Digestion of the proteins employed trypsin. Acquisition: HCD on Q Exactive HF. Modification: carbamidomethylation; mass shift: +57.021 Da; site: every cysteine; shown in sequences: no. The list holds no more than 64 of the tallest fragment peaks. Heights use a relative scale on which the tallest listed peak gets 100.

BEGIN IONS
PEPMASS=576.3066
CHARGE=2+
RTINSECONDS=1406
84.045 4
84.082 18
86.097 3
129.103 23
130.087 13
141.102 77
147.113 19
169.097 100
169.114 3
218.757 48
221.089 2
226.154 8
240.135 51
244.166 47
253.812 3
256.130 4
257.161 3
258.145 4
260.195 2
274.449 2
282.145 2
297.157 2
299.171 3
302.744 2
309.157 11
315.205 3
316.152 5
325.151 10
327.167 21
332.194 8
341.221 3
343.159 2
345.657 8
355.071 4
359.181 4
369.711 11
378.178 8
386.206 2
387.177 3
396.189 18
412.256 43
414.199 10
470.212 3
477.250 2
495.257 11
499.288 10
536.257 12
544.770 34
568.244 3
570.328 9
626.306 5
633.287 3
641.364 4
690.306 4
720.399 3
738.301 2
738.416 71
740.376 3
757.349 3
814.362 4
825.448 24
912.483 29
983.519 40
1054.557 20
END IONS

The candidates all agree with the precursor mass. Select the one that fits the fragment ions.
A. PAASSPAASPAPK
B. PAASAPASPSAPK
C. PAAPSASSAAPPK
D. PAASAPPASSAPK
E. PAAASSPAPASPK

A, i.e. PAASSPAASPAPK.

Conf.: confident
Labelled peaks:
84.08 K-17 immonium
129.10 y1-18
130.09 y1-17
141.10 a2
147.11 y1
169.10 b2
226.15 y2-18
240.14 b3
244.17 y2
256.13 int SPA
299.17 a4
309.16 b4-18
315.21 y3
327.17 b4
369.71 y8(2+)
386.21 a5
396.19 b5-18
412.26 y4
414.20 b5
495.26 int PAASPA
499.29 y5
570.33 y6
641.36 y7
720.40 y8-18
738.42 y8
825.45 y9
912.48 y10
983.52 y11
1054.56 y12